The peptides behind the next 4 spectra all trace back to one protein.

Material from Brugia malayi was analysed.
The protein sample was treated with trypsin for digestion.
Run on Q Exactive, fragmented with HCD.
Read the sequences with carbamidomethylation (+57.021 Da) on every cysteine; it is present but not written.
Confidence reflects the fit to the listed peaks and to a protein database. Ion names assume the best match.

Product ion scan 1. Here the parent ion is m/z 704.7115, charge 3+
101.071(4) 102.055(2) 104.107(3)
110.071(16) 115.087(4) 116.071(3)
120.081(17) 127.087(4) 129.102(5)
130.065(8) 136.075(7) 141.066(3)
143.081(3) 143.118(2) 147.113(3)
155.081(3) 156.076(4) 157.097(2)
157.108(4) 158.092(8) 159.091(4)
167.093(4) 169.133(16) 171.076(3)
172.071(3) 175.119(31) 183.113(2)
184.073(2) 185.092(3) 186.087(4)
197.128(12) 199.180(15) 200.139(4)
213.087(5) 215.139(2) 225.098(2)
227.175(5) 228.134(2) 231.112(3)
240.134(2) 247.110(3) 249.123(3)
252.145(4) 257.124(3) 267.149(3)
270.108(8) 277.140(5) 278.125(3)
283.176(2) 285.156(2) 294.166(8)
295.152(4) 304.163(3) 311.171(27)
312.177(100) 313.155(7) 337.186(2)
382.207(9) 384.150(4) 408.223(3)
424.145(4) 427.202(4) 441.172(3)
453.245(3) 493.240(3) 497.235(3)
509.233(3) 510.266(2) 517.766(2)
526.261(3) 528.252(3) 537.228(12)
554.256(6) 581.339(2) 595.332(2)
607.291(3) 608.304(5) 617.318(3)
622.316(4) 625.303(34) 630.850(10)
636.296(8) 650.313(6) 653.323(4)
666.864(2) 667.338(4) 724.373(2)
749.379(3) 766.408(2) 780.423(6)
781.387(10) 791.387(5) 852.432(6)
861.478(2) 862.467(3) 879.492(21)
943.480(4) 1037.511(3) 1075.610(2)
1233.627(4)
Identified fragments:
  175.119 y1 +R
  312.177 y2 +H
  427.202 y3 +N[+0.9840]
  528.252 y4 +T
  625.303 y5 +P
  313.155 y5^2
  724.373 y6 +V
  781.387 y7 +G
  852.432 y8 +A
  1037.511 y10 +NA
  1233.627 y12 +PV
  617.318 y12^2
  943.480 y19^2
  227.175 b2 +II
  667.338 b7
  780.423 b8 +I
  879.492 b9 +V
  1075.610 b11 +PV
  157.108 y1-H2O
  158.092 y1-NH3
  294.166 y2-H2O
  295.152 y2-NH3
  607.291 y5-H2O
  650.313 b7-NH3
  861.478 b9-H2O
  862.467 b9-NH3
  199.180 a2
  115.087 internal AA-CO
  127.087 internal GP-CO
  129.102 internal GV-CO
  143.081 internal AA
  155.081 internal GP
  157.097 internal GV
  169.133 internal VP-CO
  172.071 internal GN
  185.092 internal PD-CO
  186.087 internal NA
  197.128 internal VP
  200.139 internal NI-CO
  213.087 internal PD
  228.134 internal NI
  257.124 internal NAA
  270.108 internal GPD
  285.156 internal GNI
  311.171 internal PVN
  382.207 internal PVNA
  384.150 internal PDGN
  453.245 internal PVNAA
  497.235 internal PDGNI
  510.266 internal PVNAAG
  110.071 immonium H
Interpretation: IIGPDGNIVPVNAAGVPTN[+0.9840]HR (0.99)

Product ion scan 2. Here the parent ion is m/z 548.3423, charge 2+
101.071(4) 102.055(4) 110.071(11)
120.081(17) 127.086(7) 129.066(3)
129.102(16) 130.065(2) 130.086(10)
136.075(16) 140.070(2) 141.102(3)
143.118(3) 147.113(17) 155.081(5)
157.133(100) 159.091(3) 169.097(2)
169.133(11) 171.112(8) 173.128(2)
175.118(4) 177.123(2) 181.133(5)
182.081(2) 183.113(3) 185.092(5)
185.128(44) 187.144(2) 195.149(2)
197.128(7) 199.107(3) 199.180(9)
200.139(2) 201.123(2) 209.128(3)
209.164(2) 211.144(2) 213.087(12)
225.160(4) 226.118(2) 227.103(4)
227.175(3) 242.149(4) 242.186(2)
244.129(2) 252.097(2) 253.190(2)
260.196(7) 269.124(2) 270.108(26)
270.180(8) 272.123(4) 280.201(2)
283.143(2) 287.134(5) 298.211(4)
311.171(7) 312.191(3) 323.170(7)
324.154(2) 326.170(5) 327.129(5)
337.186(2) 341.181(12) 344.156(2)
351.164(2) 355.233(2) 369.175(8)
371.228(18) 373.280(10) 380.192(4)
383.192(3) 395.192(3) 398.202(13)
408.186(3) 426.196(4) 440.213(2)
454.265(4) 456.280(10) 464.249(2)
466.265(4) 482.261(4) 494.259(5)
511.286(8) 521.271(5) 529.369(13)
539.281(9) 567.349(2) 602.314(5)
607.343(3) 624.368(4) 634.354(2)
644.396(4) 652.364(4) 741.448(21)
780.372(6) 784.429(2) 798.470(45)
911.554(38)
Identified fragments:
  147.113 y1 +K
  260.196 y2 +L
  373.280 y3 +L
  529.369 y5 +GV
  644.396 y6 +D
  741.448 y7 +P
  371.228 y7^2
  798.470 y8 +G
  911.554 y9 +L
  456.280 y9^2
  185.128 b2 +AI
  298.211 b3 +L
  355.233 b4 +G
  129.102 y1-H2O
  130.086 y1-NH3
  242.186 y2-H2O
  280.201 b3-H2O
  157.133 a2
  127.086 internal GP-CO
  143.118 internal LG-CO
  155.081 internal GP
  171.112 internal LG
  185.092 internal PD-CO
  199.180 internal IL-CO
  213.087 internal PD
  227.175 internal IL
  270.108 internal GPD
  270.180 internal GVL
  272.123 internal DGV
  327.129 internal GPDG
  369.175 internal PDGV
  383.192 internal LGPD
  482.261 internal PDGVL
Interpretation: AILGPDGVLLK (0.99)

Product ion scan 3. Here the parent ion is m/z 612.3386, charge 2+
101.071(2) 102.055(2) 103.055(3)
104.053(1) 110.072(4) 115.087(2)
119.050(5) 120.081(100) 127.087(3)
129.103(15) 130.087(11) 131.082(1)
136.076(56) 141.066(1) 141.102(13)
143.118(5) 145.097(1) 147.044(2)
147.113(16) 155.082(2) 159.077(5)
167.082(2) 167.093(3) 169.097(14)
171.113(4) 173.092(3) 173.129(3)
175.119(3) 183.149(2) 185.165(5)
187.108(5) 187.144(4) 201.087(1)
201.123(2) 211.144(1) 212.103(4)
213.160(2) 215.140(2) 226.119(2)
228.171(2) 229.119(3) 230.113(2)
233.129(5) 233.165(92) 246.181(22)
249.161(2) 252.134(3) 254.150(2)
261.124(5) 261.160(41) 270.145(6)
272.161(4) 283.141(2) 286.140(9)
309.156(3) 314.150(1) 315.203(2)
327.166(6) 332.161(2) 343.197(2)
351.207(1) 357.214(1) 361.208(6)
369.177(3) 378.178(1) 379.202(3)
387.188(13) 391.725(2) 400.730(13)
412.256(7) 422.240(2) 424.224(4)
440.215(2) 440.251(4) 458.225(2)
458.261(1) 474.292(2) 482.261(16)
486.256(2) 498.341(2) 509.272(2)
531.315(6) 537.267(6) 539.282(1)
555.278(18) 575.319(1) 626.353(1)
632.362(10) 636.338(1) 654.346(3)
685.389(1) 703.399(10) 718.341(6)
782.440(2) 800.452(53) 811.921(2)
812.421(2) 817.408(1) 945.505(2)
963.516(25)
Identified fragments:
  147.113 y1 +K
  246.181 y2 +V
  361.208 y3 +D
  474.292 y4 +L
  531.315 y5 +G
  632.362 y6 +T
  703.399 y7 +A
  800.452 y8 +P
  400.730 y8^2
  963.516 y9 +Y
  482.261 y9^2
  261.160 b2 +FI
  424.224 b3 +Y
  129.103 y1-H2O
  130.087 y1-NH3
  228.171 y2-H2O
  343.197 y3-H2O
  685.389 y7-H2O
  782.440 y8-H2O
  391.725 y8-H2O^2
  945.505 y9-H2O
  233.165 a2
  131.082 internal TG-CO
  141.066 internal TG-H2O
  141.102 internal PA-CO
  143.118 internal GL-CO
  145.097 internal AT-CO
  155.082 internal AT-H2O
  159.077 internal TG
  169.097 internal PA
  171.113 internal GL
  173.092 internal AT
  201.123 internal LD-CO
  212.103 internal ATG-H2O
  229.119 internal LD
  230.113 internal ATG
  233.129 internal YP-CO
  252.134 internal PAT-H2O
  254.150 internal TGL-H2O
  261.124 internal YP
  270.145 internal PAT
  272.161 internal TGL
  286.140 internal GLD
  327.166 internal PATG
  332.161 internal YPA
  387.188 internal TGLD
  440.251 internal PATGL
  555.278 internal PATGLD
  120.081 immonium F
  136.076 immonium Y
Interpretation: FIYPATGLDVK (0.99)

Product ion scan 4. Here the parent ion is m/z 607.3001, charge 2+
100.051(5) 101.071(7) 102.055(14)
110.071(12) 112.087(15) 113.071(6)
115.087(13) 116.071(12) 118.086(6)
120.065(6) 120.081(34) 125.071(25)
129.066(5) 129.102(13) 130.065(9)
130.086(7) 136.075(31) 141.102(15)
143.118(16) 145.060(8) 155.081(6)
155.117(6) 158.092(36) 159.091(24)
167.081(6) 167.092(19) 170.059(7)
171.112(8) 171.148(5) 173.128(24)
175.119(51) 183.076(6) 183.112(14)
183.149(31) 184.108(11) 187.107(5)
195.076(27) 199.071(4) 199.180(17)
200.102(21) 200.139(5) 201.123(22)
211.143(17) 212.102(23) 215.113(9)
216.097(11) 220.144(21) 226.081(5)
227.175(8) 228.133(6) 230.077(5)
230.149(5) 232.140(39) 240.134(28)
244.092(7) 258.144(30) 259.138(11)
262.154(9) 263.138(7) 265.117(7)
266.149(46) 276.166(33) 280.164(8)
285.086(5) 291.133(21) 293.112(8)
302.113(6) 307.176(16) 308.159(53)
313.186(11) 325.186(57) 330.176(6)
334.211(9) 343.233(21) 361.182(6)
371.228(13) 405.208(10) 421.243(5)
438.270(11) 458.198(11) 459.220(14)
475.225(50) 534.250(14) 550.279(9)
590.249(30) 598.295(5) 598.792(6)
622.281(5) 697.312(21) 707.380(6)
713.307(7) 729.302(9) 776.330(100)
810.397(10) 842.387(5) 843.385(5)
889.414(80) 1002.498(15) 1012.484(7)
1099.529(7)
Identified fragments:
  175.119 y1 +R
  232.140 y2 +G
  361.182 y3 +E
  475.225 y4 +N
  590.249 y5 +D
  776.330 y6 +W
  889.414 y7 +I
  1002.498 y8 +I
  550.279 y9^2 +P
  212.102 b2 +NP
  325.186 b3 +I
  438.270 b4 +I
  158.092 y1-NH3
  215.113 y2-NH3
  458.198 y4-NH3
  195.076 b2-NH3
  307.176 b3-H2O
  308.159 b3-NH3
  421.243 b4-NH3
  184.108 a2
  598.295 precursor-H2O^2
  598.792 precursor-NH3^2
  183.149 internal PI-CO
  199.180 internal II-CO
  211.143 internal PI
  216.097 internal NE-CO
  226.081 internal NE-H2O
  227.175 internal II
  230.077 internal DN
  244.092 internal NE
  302.113 internal WD
  102.055 immonium E
  112.087 immonium R-NH3
  159.091 immonium W
Interpretation: NPIIWDNEGR (0.99)

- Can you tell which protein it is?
  Uncharacterized protein (Bma-dig-1, A0A4E9F4E4).